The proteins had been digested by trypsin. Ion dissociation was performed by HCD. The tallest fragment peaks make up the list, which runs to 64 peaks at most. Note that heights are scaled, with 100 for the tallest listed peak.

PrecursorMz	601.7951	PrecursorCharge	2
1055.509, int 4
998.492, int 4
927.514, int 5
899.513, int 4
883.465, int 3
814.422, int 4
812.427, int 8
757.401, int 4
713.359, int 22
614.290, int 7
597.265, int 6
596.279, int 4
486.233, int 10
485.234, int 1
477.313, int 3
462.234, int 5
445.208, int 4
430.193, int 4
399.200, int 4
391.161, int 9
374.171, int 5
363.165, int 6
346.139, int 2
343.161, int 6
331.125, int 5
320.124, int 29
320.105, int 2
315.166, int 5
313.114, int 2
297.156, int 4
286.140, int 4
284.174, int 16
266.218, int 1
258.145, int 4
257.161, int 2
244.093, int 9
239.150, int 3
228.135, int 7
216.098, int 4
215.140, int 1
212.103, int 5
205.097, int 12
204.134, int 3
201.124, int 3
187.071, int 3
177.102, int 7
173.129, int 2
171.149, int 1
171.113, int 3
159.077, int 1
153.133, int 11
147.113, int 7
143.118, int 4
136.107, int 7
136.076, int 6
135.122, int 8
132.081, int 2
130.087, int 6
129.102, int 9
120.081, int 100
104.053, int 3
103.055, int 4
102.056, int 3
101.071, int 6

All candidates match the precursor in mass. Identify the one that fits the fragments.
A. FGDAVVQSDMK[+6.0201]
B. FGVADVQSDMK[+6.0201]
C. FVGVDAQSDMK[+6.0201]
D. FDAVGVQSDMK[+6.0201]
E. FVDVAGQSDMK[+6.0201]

Select A (FGDAVVQSDMK[+6.0201]).

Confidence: 0.99
Assigned peaks:
- 101.07: Imm-Q
- 104.05: Imm-M
- 120.08: Imm-F
- 135.12: y1-H2O+
- 136.11: y1-NH3+
- 143.12: AV-CO internal
- 153.13: y1+
- 159.08: DA-CO internal
- 171.11: AV internal
- 177.10: a2+
- 187.07: DA internal
- 205.10: b2+
- 216.10: QS internal
- 228.14: VQ internal
- 244.09: GDA internal
- 284.17: y2+
- 286.14: DAV internal
- 297.16: VQS-H2O internal
- 313.11: QSD-H2O internal
- 315.17: VQS internal
- 320.12: b3+
- 331.13: QSD internal
- 343.16: GDAV internal
- 363.17: a4+
- 391.16: b4+
- 399.20: y3+
- 430.19: VQSD internal
- 486.23: y4+
- 596.28: y5-H2O+
- 597.27: y5-NH3+
- 614.29: y5+
- 713.36: y6+
- 812.43: y7+
- 883.47: y8+
- 998.49: y9+
- 1055.51: y10+